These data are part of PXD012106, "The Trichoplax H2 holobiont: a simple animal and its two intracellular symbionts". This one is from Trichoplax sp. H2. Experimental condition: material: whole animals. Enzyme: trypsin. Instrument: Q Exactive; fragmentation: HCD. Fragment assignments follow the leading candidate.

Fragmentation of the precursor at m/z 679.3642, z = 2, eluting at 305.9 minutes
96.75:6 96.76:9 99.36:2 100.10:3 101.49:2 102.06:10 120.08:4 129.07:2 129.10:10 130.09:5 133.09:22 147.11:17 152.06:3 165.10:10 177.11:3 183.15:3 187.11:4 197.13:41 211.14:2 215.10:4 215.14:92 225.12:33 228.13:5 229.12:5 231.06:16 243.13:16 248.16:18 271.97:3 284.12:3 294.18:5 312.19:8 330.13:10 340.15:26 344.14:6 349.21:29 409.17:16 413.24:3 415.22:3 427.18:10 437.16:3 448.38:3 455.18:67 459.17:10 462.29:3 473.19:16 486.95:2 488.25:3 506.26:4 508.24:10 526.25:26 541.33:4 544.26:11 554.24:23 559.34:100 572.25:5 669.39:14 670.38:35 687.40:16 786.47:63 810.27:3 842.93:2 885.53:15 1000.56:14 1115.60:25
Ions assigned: 147.11 (y1+), 248.16 (y2+), 349.21 (y3+), 462.29 (y4+), 559.34 (y5+), 687.40 (y6+), 786.47 (y7+), 885.53 (y8+), 1000.56 (y9+), 1115.60 (y10+), 243.13 (b2+), 473.19 (b4+), 572.25 (b5+), 129.10 (y1-H2O+), 130.09 (y1-NH3+), 541.33 (y5-H2O+), 669.39 (y6-H2O+), 670.38 (y6-NH3+), 225.12 (b2-H2O+), 340.15 (b3-H2O+), 455.18 (b4-H2O+), 554.24 (b5-H2O+), 102.06 (a1+), 215.14 (a2+), 544.26 (a5+), 183.15 (internal PI-CO), 187.11 (internal DV-CO), 211.14 (internal PI), 215.10 (internal DV), 228.13 (internal VQ), 229.12 (internal LD), 231.06 (internal DD), 294.18 (internal PIT-H2O), 312.19 (internal PIT), 330.13 (internal DDV), 344.14 (internal LDD), 413.24 (internal PITT)
Top hit: ELDDVVQPITTK, 99%
PTMs: none; From protein: Endoplasmic reticulum chaperone BIP (TRIADDRAFT_63625, B3RNC0); Neutral mass: 1356.714 Da; Order not fixed by the main ion series: E1-L2